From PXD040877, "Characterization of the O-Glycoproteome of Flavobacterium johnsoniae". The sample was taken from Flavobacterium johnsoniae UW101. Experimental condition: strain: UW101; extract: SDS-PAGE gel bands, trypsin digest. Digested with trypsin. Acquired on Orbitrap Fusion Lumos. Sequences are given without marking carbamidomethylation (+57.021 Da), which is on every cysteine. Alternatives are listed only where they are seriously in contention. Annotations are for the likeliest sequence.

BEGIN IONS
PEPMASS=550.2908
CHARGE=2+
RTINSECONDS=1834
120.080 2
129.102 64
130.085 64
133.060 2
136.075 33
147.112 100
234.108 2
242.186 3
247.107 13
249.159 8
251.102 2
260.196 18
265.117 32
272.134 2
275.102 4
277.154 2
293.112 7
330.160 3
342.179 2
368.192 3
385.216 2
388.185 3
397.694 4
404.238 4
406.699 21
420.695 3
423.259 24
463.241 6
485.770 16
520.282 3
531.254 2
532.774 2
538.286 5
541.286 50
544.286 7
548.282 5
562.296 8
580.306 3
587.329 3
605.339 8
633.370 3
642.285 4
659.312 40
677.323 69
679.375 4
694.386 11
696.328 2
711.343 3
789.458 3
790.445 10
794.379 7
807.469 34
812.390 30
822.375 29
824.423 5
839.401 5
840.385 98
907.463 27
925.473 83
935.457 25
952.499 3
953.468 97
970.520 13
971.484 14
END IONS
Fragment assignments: 147.112 = y1; 260.196 = y2; 423.259 = y3; 538.286 = y4; 694.386 = y5; 807.469 = y6; 404.238 = y6++; 485.770 = y7++; 293.112 = b2; 562.296 = b4; 677.323 = b5; 840.385 = b6; 420.695 = b6++; 953.468 = b7; 129.102 = y1-H2O; 130.085 = y1-NH3; 242.186 = y2-H2O; 789.458 = y6-H2O; 790.445 = y6-NH3; 275.102 = b2-H2O; 388.185 = b3-H2O; 544.286 = b4-H2O; 659.312 = b5-H2O; 330.160 = b5-H2O++; 822.375 = b6-H2O; 935.457 = b7-H2O; 265.117 = a2; 812.390 = a6; 925.473 = a7; 541.286 = prec-H2O++; 249.159 = int(YL-CO); 272.134 = int(RD); 277.154 = int(YL); 385.216 = int(LRD); 548.282 = int(YLRD); 136.075 = immonium Y
Top hit: EYLRDYLK, probability 99%
Mods: none; Molecular formula: C51H78N12O15; Theoretical neutral mass: 1098.5710 Da; Intensity explained: 86%; Bonds covered: 7 of 7; Source protein: Candidate bifunctional family GT51 beta-glycosyltransferase/PBP transpeptidase (Candidate murein polymerase) Glycosyltransferase family 51 (Fjoh_0889, A5FLJ8); Position in protein: 283-290; Species: Flavobacterium johnsoniae; Precursor neutral mass: 1098.567 Da; Residues the ladder does not order: none